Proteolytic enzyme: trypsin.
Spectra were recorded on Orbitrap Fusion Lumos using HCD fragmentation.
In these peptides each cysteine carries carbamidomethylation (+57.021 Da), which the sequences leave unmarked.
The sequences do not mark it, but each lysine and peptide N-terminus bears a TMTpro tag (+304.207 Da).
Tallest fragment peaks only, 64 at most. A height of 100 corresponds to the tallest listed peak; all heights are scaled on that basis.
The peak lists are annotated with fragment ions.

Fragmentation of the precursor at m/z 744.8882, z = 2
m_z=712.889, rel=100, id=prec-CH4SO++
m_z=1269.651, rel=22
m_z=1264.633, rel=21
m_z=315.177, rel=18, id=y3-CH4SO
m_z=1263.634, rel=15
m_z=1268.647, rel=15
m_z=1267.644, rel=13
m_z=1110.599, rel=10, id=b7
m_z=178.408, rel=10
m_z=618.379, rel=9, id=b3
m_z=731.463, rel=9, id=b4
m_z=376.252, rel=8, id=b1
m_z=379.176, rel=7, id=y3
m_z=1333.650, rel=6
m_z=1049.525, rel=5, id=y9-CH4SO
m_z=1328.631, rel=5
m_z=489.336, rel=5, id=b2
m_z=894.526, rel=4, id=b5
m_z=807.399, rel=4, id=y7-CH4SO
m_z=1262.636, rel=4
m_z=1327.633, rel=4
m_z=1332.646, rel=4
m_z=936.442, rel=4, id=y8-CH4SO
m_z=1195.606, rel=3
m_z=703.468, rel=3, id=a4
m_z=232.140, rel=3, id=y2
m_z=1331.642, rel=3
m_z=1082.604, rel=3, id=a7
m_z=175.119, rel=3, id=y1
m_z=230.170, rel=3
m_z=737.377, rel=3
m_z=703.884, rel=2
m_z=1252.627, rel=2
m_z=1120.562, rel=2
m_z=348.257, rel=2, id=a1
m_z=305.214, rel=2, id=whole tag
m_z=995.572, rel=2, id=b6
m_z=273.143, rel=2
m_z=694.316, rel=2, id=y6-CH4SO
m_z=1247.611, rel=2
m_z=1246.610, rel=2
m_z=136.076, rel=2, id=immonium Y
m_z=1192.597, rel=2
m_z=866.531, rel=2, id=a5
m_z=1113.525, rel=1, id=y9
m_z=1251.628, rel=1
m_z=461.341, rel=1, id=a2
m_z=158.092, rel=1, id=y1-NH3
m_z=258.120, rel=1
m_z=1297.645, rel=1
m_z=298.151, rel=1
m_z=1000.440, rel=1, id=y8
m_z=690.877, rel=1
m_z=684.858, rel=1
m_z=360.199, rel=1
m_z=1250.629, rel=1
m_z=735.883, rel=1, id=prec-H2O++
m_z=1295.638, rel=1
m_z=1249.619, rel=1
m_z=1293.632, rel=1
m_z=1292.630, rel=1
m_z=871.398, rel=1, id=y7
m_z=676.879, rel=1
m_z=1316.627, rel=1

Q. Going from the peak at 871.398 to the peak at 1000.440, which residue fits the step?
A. Spacing 129.042 -> glutamate (E), residue mass 129.043.

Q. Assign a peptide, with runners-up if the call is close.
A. AIEIYTDM(ox)GR (confident)

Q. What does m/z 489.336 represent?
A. The m/z 489.336 peak is b2, meaning the first 2 residues (AI), charge 1+.